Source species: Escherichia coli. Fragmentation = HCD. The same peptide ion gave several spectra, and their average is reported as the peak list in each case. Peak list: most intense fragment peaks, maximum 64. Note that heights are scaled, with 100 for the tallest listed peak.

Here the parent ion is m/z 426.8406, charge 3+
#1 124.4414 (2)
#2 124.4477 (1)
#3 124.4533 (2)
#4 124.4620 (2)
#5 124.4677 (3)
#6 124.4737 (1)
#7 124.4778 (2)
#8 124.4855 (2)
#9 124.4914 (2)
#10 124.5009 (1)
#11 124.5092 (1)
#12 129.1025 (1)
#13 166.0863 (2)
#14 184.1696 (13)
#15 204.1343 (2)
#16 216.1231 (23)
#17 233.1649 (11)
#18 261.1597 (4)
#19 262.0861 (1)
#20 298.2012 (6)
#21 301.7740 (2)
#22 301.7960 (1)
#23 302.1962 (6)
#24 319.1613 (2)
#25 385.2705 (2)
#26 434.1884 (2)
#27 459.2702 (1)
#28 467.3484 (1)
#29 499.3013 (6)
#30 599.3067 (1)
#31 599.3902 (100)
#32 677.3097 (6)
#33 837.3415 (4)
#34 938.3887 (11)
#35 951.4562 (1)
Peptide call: FLT[+79.9663]C[+57.0215]GSVDDGK
Match probability: 90%
Alternatives: -
Calculated mass: 1277.4999 Da
Matched intensity: 14%
Backbone bonds with an ion: 6 of 10
Order not shown by the fragments: F1-L2, G5-V7, G10-K11
What each peak is:
129.1025: y(1)-H2O
204.1343: y(2)
233.1649: a(2)
261.1597: b(2)
319.1613: y(3)
434.1884: y(4)
677.3097: y(7)
837.3415: y(8)